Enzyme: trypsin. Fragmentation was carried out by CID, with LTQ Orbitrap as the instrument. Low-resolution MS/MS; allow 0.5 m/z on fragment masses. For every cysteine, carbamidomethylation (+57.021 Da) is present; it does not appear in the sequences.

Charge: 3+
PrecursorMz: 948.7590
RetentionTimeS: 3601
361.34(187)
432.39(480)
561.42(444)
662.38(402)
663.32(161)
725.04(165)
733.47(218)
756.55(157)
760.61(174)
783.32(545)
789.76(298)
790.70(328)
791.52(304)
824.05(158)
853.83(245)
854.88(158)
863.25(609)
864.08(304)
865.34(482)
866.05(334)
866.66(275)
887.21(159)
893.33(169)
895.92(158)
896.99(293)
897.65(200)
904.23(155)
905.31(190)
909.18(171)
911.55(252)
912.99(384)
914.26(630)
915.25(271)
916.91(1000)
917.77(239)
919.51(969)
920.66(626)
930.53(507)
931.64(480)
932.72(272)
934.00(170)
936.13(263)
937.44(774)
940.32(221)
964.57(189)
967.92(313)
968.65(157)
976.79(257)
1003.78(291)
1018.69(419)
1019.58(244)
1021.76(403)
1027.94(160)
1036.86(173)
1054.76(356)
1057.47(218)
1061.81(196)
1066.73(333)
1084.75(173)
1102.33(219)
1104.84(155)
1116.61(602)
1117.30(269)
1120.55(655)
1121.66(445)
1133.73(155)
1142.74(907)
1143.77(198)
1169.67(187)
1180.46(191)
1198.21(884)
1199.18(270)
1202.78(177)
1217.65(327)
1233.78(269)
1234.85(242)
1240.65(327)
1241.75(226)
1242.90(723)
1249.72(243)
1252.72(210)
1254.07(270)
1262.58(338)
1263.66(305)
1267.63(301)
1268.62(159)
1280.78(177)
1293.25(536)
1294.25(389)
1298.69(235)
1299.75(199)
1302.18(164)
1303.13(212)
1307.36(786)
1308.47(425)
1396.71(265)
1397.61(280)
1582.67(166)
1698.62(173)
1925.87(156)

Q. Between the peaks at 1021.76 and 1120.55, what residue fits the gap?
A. Observed 98.79, residue mass 99.07, matched to valine (V).

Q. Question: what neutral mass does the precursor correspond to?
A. The calculation (m/z − 1.00728) × 3 returns 2843.255 Da.

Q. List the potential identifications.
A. LQSDSSSSTQVFESVDEVEQTEAEGR, probability 0.99

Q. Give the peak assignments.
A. [(361.34, "y3"), (432.39, "y4"), (561.42, "y5"), (662.38, "y6"), (663.32, "y6 13C"), (725.04, "y13++"), (733.47, "b14-H2O++"), (789.76, "y14++"), (790.70, "y7"), (863.25, "y15++"), (893.33, "b9"), (905.31, "b17-H2O++"), (914.26, "b17++"), (919.51, "y8"), (920.66, "y8 13C"), (976.79, "y17++"), (1018.69, "y9"), (1019.58, "y9 13C"), (1021.76, "b10"), (1061.81, "y19-H2O++"), (1120.55, "b11"), (1121.66, "b11 13C"), (1133.73, "b21-H2O++"), (1142.74, "b21++"), (1198.21, "b22-H2O++"), (1233.78, "b23-H2O++"), (1242.90, "b23++"), (1249.72, "b12-H2O or y23-H2O++"), (1262.58, "y11"), (1263.66, "y11 13C"), (1267.63, "b12"), (1268.62, "b12 13C"), (1302.18, "y24++"), (1307.36, "b24++"), (1396.71, "b13"), (1397.61, "b13 13C"), (1582.67, "b15"), (1925.87, "b18")]

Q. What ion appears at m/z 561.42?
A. At m/z 561.42 the ion is y5, which denotes the last 5 residues (EAEGR), charge 1+.

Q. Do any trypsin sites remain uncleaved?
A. Zero.